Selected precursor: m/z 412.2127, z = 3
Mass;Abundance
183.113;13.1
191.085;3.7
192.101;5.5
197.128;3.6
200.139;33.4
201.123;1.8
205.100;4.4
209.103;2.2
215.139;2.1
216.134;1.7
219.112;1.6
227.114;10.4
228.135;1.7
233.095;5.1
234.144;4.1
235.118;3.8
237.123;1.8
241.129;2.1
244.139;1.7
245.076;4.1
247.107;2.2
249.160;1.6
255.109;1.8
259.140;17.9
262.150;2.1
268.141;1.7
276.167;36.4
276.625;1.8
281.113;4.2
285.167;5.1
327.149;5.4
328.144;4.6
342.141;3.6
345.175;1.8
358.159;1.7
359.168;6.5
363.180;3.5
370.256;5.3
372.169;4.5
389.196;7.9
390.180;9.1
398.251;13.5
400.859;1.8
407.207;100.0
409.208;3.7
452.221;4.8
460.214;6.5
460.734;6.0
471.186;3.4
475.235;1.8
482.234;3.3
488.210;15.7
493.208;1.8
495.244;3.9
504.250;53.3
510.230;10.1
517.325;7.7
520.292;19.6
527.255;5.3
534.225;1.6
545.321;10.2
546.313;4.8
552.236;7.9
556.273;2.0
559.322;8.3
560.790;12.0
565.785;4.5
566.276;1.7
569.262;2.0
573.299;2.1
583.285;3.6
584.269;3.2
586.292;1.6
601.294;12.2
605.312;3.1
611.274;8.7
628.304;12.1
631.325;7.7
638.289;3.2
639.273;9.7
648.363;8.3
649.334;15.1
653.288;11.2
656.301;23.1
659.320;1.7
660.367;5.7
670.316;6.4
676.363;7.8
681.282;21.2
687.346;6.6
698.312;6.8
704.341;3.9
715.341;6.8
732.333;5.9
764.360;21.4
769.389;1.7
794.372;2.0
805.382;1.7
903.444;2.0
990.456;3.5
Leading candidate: NLSRDEIMTR
Probability correct: 99%
Modifications: none
Chemical formula: C49H87N17O18S
Calculated mass: 1233.6136 Da
Precursor mass error: +2.2 ppm
Share of listed intensity explained: 55%
Organism: Leishmania mexicana
Precursor neutral mass: 1233.616 Da
Stretches of unproven order: T9-R10
Marked peaks: int LS-H2O 183.113, a2 200.139, int LS 201.123, int MT-CO 205.100, b2 228.135, int MT 233.095, int SR 244.139, int DE 245.076, y2-NH3 259.140, y2 276.167, int DEI 358.159, int SRD 359.168, y3-H2O 389.196, y3-NH3 390.180, y3 407.207, y7-NH3^2 452.221, y7^2 460.734, int SRDE 488.210, y8-H2O^2 495.244, y8^2 504.250, y4 520.292, y9^2 560.790, b5-NH3 569.262, b5 586.292, y5-H2O 631.325, y5 649.334, a6 687.346, b6-NH3 698.312, b6 715.341, y6 764.360, y7-NH3 903.444

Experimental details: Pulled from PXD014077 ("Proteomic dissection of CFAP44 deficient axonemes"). The sample under study is from Leishmania mexicana MHOM/GT/2001/U1103. The sample: strain: MHOM/GT/2001/U1103 Cas9 T7; material: flagellar skeletons (axonemes) of promastigotes; genotype: parental (Cas9 T7); extract: detergent- and salt-insoluble flagellar skeleton fraction. For digestion, trypsin was used. Peptides were fragmented with HCD and the spectra were recorded on Q Exactive.